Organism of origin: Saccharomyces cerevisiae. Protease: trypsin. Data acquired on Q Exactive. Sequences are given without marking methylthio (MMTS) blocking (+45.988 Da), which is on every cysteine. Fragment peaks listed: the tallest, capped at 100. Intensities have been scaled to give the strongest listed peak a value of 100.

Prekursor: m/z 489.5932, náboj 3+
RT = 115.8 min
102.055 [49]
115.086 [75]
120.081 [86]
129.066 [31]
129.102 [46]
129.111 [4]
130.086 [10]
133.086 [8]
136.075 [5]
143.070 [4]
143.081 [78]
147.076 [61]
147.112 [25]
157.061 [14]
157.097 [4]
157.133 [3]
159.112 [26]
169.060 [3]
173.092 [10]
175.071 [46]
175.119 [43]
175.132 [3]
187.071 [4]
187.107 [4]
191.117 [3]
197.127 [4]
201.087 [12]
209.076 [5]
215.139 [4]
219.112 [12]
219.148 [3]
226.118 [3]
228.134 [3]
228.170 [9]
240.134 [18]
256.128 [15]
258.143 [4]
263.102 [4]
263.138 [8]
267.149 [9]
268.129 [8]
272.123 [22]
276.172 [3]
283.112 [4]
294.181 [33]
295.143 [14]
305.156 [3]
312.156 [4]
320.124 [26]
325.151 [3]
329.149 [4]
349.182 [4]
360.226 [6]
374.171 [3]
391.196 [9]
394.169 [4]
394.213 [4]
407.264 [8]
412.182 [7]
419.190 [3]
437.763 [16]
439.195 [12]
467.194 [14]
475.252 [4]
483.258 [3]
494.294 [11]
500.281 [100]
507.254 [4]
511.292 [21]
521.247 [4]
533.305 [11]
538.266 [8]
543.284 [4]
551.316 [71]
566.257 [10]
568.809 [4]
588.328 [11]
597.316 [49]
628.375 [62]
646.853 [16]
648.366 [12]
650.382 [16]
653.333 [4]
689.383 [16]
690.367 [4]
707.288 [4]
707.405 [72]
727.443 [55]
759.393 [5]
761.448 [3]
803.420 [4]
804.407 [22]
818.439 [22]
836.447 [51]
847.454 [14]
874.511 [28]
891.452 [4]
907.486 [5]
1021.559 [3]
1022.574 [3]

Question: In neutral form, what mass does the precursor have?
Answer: 1465.758 Da, calculated as (m/z − 1.00728) × 3.

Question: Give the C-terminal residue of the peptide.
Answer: Arginine, i.e. R.

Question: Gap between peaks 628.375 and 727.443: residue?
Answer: Here the gap is 99.068, a match for valine (V) with its residue mass of 99.068.

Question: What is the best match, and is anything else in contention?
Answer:
#1 SSVGDFFVKPLDR, 0.99

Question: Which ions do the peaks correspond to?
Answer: 175.119 y1, 500.281 y4, 628.375 y5, 727.443 y6, 874.511 y7, 437.763 y7++, 511.292 y8++, 568.809 y9++, 597.316 y10++, 646.853 y11++, 690.367 y12++, 175.071 b2, 483.258 y4-NH3, 157.061 b2-H2O, 256.128 b3-H2O, 147.076 a2, 272.123 int VGD, 320.124 int GDF, 394.213 int FFV, 419.190 int VGDF, 467.194 int GDFF, 120.081 immonium F